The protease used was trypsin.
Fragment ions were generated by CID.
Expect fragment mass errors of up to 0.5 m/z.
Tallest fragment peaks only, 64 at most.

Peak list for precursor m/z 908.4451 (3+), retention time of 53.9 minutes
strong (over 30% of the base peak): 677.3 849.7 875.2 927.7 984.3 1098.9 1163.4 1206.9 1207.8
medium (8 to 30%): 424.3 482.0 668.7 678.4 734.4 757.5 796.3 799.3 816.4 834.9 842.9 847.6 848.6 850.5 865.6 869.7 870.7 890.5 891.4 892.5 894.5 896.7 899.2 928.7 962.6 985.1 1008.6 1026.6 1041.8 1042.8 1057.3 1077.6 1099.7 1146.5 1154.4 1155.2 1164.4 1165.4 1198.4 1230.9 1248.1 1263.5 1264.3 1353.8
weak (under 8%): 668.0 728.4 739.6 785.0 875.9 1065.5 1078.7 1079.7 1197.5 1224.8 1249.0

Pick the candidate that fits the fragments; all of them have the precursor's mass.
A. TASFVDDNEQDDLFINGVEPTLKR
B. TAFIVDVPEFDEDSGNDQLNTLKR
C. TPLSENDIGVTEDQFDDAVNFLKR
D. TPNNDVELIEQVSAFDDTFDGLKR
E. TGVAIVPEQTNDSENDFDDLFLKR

TPLSENDIGVTEDQFDDAVNFLKR, candidate C.

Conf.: confident
Matched peaks:
847.6 y7
424.3 y7²⁺
962.6 y8
482.0 y8²⁺
1077.6 y9
1224.8 y10
734.4 y12²⁺
849.7 y14²⁺
899.2 y15²⁺
927.7 y16²⁺
984.3 y17²⁺
1041.8 y18²⁺
1098.9 y19²⁺
1163.4 y20²⁺
1206.9 y21²⁺
1263.5 y22²⁺
875.2 y23³⁺
757.5 b7
1026.6 b10
1197.5 y21-H2O²⁺
739.6 b7-H2O
1008.6 b10-H2O
848.6 y7 iso1
1078.7 y9 iso1